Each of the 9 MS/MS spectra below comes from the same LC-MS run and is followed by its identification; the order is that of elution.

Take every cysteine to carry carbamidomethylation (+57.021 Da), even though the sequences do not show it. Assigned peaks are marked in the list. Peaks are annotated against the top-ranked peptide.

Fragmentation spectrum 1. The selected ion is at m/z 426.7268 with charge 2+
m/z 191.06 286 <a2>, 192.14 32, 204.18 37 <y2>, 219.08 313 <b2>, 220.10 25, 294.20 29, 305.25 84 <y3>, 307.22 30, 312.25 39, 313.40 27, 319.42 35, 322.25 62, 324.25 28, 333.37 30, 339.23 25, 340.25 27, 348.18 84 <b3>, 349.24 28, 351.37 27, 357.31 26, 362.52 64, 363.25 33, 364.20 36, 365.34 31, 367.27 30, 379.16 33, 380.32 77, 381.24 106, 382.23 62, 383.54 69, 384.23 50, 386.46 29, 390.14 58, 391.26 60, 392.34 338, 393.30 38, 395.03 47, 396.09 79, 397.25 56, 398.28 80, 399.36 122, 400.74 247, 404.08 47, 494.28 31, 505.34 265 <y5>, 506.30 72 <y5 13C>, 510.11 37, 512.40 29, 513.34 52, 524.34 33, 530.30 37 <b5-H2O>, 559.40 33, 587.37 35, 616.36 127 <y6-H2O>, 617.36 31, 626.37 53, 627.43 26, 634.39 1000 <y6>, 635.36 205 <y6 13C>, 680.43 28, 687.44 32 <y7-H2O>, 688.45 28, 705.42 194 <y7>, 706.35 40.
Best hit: FAETVTGK (prob. 0.99)
Modified residues: none
Theoretical neutral mass: 851.4389 Da
Mass error: +0.2 ppm
Intensity explained: 50%
Bonds covered: 5 of 7
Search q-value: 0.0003
Organism: Trypanosoma cruzi
Order not fixed by the main ion series: T4-V5, G7-K8

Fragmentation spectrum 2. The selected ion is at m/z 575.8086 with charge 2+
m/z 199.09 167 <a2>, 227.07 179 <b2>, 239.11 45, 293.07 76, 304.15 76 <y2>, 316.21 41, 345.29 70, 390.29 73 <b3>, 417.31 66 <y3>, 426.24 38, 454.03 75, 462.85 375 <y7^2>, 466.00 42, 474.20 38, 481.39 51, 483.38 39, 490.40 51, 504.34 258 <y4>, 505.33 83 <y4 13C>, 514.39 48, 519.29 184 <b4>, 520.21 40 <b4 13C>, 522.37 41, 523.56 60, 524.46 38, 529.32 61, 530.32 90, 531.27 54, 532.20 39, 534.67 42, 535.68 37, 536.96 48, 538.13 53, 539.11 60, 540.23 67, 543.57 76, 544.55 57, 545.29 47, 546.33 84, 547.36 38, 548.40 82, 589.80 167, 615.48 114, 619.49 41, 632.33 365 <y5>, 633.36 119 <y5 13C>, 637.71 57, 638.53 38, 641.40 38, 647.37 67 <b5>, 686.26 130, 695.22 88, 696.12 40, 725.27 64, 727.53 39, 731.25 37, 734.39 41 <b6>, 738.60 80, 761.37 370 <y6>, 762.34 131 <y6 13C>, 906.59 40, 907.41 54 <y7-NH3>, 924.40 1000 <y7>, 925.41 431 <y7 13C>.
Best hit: LLYEQSIER (prob. 0.99)
Modified residues: none
Theoretical neutral mass: 1149.6030 Da
Mass error: -0.3 ppm
Intensity explained: 61%
Bonds covered: 6 of 8
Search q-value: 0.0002
Organism: Trypanosoma cruzi
Order not fixed by the main ion series: E8-R9

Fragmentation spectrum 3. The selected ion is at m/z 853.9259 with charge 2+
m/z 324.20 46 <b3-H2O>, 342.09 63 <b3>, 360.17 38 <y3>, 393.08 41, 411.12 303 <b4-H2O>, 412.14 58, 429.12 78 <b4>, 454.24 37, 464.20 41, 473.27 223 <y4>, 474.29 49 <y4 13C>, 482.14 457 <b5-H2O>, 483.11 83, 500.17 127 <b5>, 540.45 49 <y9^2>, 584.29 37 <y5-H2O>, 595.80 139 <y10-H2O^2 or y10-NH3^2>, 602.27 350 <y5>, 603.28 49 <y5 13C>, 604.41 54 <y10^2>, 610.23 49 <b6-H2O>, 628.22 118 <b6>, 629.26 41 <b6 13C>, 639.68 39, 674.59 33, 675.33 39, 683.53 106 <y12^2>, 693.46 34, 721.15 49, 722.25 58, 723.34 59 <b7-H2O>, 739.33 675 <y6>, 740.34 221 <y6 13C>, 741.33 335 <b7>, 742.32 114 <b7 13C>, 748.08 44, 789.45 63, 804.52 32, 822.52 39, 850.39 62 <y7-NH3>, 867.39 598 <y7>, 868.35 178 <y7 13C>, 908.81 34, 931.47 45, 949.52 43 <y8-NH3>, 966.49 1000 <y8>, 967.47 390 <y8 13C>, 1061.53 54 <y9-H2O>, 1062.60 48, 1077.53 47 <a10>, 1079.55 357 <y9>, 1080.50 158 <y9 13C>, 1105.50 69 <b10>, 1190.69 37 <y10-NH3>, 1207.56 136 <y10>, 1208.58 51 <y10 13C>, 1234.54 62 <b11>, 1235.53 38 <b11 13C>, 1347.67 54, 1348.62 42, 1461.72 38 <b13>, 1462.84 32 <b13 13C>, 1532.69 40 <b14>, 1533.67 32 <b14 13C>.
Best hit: [Gln->pyro-Glu]-QTESAQIVQHELNAR (prob. 0.99)
Modified residues: cyclisation to pyroglutamate on the N-terminus
Theoretical neutral mass: 1705.8384 Da
Mass error: -0.7 ppm
Intensity explained: 89%
Bonds covered: 12 of 14
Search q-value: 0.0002
Organism: Trypanosoma cruzi
Order not fixed by the main ion series: Q1-E3

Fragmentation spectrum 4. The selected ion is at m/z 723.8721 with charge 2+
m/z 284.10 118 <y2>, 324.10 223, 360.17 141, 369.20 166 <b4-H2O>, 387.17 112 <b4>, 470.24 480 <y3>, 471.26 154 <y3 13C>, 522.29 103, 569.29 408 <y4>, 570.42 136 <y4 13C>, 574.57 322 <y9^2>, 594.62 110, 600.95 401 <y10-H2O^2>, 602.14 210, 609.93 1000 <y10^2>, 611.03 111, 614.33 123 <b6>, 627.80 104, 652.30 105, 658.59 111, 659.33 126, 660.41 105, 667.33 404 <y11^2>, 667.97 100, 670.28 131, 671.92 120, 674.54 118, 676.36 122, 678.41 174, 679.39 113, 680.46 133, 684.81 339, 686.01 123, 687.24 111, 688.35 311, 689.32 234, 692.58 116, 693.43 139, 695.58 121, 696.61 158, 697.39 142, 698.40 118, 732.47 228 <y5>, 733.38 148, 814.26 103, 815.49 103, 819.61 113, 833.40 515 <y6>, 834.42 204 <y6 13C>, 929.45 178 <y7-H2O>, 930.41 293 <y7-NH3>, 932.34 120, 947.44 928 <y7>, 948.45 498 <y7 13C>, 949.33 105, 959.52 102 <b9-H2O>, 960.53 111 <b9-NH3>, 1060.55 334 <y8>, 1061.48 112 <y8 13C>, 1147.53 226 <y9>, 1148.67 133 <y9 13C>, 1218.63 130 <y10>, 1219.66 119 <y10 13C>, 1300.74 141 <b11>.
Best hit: IDASLNTYVWHK (prob. 0.99)
Modified residues: none
Theoretical neutral mass: 1445.7303 Da
Mass error: -0.5 ppm
Intensity explained: 61%
Bonds covered: 11 of 11
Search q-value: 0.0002
Organism: Trypanosoma cruzi
Order not fixed by the main ion series: none

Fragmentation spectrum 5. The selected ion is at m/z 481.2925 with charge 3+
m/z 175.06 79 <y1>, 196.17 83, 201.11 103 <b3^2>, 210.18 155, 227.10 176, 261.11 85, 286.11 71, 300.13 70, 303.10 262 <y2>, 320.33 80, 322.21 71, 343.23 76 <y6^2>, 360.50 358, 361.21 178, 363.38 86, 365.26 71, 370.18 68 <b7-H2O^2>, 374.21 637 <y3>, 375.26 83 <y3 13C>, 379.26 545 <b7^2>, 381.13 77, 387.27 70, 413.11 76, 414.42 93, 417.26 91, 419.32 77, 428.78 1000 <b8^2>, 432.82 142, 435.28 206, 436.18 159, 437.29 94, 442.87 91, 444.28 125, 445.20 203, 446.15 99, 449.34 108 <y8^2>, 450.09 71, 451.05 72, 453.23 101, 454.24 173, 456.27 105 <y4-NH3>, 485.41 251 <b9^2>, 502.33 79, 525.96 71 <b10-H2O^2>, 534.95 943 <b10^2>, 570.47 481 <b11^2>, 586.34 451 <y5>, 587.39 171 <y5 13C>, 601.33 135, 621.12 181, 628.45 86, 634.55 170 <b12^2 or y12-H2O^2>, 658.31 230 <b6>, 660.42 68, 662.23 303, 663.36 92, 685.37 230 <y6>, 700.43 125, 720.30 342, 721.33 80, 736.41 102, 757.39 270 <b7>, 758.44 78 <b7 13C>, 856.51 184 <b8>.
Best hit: RFPGSIVVLVAQR (prob. 0.99)
Modified residues: none
Theoretical neutral mass: 1440.8565 Da
Mass error: -0.6 ppm
Intensity explained: 56%
Bonds covered: 9 of 12
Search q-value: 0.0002
Order not fixed by the main ion series: R1-P3, G4-S5

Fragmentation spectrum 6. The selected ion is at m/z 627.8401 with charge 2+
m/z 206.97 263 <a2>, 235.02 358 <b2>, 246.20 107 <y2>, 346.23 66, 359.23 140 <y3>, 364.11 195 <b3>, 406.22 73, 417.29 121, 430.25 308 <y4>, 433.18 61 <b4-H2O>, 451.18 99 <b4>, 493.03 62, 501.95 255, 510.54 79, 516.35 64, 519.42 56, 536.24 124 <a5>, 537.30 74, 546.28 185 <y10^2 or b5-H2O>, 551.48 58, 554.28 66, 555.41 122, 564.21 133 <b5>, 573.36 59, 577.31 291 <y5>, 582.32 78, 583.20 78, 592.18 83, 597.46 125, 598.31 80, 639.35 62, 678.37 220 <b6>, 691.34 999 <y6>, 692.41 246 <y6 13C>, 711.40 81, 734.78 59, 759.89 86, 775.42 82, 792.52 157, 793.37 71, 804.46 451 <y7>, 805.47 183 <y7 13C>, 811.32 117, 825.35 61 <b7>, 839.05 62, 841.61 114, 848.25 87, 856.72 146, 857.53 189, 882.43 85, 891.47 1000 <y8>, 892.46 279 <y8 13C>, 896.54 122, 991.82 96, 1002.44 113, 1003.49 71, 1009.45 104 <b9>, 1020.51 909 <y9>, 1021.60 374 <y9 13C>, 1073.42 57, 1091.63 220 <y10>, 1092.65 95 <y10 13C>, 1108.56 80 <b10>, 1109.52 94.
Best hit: YAESLNFAIVK (prob. 0.99)
Modified residues: none
Theoretical neutral mass: 1253.6656 Da
Mass error: +0.0 ppm
Intensity explained: 68%
Bonds covered: 10 of 10
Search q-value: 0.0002
Organism: Trypanosoma cruzi
Order not fixed by the main ion series: none

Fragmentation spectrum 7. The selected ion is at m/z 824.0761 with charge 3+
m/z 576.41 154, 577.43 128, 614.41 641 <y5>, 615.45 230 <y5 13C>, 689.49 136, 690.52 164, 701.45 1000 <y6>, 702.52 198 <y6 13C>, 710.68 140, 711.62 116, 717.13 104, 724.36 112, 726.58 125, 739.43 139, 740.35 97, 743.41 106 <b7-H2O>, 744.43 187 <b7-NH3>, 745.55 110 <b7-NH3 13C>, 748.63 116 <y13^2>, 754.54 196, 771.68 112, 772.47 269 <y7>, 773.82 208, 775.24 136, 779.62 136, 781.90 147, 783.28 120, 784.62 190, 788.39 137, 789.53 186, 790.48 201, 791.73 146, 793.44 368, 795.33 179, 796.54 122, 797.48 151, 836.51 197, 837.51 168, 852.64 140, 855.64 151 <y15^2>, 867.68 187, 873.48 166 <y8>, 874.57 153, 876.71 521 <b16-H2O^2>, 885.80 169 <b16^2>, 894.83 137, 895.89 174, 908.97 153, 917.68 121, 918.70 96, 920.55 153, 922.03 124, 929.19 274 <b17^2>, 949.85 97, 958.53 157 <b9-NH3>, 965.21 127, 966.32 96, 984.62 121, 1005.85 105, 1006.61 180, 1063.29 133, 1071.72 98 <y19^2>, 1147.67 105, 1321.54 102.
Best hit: LNTITSMLTSNEYETASPTIQR (prob. 0.90)
Modified residues: none
Theoretical neutral mass: 2469.2057 Da
Mass error: +0.3 ppm
Intensity explained: 39%
Bonds covered: 7 of 21
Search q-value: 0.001
Organism: Trypanosoma cruzi
Order not fixed by the main ion series: L1-T3, I4-M7, L8-T9, S10-E14, P18-R22

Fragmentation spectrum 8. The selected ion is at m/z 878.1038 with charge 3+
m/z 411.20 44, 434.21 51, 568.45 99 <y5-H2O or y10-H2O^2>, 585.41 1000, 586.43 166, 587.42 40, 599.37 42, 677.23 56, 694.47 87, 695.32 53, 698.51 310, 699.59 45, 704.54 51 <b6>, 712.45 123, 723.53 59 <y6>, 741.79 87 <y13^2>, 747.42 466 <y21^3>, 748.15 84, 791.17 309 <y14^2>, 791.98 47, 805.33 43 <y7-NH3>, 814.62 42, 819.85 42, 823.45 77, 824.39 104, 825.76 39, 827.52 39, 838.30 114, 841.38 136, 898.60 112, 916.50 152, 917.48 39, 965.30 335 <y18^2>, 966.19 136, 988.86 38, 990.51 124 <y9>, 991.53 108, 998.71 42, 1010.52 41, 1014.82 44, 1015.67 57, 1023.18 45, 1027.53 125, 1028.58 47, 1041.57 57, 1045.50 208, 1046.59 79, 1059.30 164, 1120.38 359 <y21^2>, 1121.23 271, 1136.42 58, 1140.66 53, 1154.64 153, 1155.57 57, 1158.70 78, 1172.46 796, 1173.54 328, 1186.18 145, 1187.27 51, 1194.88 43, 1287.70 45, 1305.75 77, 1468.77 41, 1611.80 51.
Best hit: YVMPNVGFSGVNTLYPAVHPQDAR (prob. 0.90)
Modified residues: none
Theoretical neutral mass: 2631.2904 Da
Mass error: -0.3 ppm
Intensity explained: 23%
Bonds covered: 6 of 23
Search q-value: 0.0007
Organism: Trypanosoma cruzi
Order not fixed by the main ion series: Y1-M3, P4-V6, G7-G10, N12-Y15, P16-V18, H19-R24

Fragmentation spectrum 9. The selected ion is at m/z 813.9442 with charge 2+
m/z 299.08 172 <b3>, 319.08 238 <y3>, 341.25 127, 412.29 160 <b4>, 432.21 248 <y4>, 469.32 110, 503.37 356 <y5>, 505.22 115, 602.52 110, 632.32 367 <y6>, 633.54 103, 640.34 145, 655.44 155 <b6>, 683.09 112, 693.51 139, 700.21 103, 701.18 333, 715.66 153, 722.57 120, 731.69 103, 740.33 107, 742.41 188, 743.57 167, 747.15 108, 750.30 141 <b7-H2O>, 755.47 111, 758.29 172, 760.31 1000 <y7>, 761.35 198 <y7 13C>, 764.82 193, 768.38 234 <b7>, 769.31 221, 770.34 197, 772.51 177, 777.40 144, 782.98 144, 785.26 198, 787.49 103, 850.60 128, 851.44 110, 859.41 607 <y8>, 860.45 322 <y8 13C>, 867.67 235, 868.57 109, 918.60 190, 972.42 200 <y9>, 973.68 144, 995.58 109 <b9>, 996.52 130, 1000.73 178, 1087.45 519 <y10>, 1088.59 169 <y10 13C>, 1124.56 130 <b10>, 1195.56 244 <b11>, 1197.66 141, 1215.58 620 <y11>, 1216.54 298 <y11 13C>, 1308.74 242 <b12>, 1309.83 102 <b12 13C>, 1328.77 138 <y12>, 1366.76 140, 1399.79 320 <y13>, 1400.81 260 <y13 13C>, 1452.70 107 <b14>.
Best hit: VQAIQDLVQEALGSR (prob. 0.99)
Modified residues: none
Theoretical neutral mass: 1625.8737 Da
Mass error: +0.1 ppm
Intensity explained: 58%
Bonds covered: 12 of 14
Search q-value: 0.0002
Organism: Trypanosoma cruzi
Order not fixed by the main ion series: V1-Q2, G13-S14

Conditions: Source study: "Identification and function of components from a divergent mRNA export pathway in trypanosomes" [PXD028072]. Organism(s): Trypanosoma cruzi Dm28c. Experimental condition: strain: Dm28c; genotype: wild type. The peptides result from digestion with trypsin. Spectra were acquired on LTQ Orbitrap XL ETD. Fragments were measured at unit resolution, so match them within 0.5 m/z.